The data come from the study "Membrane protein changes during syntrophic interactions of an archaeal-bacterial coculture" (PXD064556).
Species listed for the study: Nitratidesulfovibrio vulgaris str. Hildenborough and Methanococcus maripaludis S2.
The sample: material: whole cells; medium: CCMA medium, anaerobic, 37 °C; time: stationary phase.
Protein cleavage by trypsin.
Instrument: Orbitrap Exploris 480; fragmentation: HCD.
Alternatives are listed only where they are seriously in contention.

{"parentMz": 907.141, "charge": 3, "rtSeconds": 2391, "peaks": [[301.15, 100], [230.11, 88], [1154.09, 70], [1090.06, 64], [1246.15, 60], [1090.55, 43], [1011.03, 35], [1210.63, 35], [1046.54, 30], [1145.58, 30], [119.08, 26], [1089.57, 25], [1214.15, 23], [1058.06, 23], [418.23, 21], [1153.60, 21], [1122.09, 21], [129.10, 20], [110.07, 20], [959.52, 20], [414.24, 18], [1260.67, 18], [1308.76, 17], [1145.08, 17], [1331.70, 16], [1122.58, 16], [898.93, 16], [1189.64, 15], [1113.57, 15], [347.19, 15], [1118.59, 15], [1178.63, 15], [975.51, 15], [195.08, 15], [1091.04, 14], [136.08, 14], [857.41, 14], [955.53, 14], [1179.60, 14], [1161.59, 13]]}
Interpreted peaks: 347.19 is y3, 418.23 is y4, 1089.57 is y20^2, 1153.60 is y21^2, 230.11 is b2, 301.15 is b3, 414.24 is b4, 129.10 is y1-H2O, 1145.08 is y21-NH3^2, 1145.58 is y21-NH3^2 13C
Proposed peptides:
#1 TQAIQSAAESTEM[+15.9949]LLRIDDVIAAEK, probability 90%
PTMs: oxidation on M13; Chemical formula: C114H195N31O43S; Cleavages seen: 6 of 24; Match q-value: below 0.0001; Order not fixed by the main ion series: T1-Q2, S6-I21, A23-K25